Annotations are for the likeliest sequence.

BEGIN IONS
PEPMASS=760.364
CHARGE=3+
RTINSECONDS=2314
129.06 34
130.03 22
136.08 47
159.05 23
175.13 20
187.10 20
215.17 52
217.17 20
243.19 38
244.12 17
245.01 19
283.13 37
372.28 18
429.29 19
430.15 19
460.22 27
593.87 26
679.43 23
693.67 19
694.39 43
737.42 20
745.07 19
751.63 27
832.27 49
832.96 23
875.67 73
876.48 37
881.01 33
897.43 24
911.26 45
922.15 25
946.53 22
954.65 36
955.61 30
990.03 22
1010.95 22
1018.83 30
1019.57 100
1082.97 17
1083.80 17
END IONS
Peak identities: y1 +R at 175.13 | y4 +SPT at 460.22 | y11++ at 593.87 | y13++ +SL at 693.67 | y15++ +FE at 832.27 | y16++ +S at 875.67 | y17++ +A at 911.26 | y18++ +S at 954.65 | y19++ +E at 1018.83 | b2 +LE at 243.19 | b3 +E at 372.28 | y8-H2O at 897.43 | a2 at 215.17
Peptide call: LEESASFESLSPSSRPDSPTR
Conf.: very strong
PTMs: none
Formula: C95H151N27O38
Calculated monoisotopic mass: 2278.0713 Da
Intensity explained: 38%
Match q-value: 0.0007
Source protein: Adenomatous polyposis coli protein (Apc, Q61315)
Residues: 2456-2476
Taxon: Mus musculus
Observed mass: 2278.070 Da
Stretches of unproven order: L1-E2, F7-E8, S9-L10, S11-D17, S18-T20

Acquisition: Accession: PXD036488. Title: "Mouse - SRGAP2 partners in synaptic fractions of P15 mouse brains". Species sampled: Mus musculus. Conditions of this sample: strain: Swiss; material: brain synaptic membrane fraction; time: postnatal day 15; extract: co-immunoprecipitation, on-bead tryptic digest. Protease: trypsin. Note that the data were acquired on Orbitrap Fusion with HCD fragmentation. Fragment m/z values are accurate only to about 0.5.